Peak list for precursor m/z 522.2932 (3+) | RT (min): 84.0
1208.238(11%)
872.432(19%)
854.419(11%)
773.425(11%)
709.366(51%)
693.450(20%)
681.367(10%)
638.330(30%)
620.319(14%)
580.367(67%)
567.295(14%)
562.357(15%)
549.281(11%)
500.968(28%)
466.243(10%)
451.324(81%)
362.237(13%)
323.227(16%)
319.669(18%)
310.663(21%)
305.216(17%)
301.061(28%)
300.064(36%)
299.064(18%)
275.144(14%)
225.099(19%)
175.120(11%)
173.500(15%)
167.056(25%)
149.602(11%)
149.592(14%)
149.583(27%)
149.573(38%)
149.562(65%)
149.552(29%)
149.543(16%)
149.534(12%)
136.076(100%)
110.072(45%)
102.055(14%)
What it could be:
* HSLQTAAYLEK[TMTpro]: firm
Modifications: a TMTpro tag on K11
Monoisotopic mass: 1563.8581 Da
Share of listed intensity explained: 58%
Bond coverage: 8 of 10
Taxon: Mus musculus
Annotated peaks: 451.324 -> y1, 580.367 -> y2, 693.450 -> y3, 225.099 -> b2, 466.243 -> b4, 567.295 -> b5, 638.330 -> b6, 319.669 -> b6²⁺, 709.366 -> b7, 872.432 -> b8, 562.357 -> y2-H2O, 549.281 -> b5-H2O, 275.144 -> b5-H2O²⁺, 620.319 -> b6-H2O, 310.663 -> b6-H2O²⁺, 854.419 -> b8-H2O, 102.055 -> imm(E), 110.072 -> imm(H), 136.076 -> imm(Y), 305.216 -> intact tag

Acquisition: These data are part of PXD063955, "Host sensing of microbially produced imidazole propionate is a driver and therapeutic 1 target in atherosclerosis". The sample under study is from Mus musculus. Proteins were digested with trypsin. MS/MS on Orbitrap Fusion, fragmentation by HCD.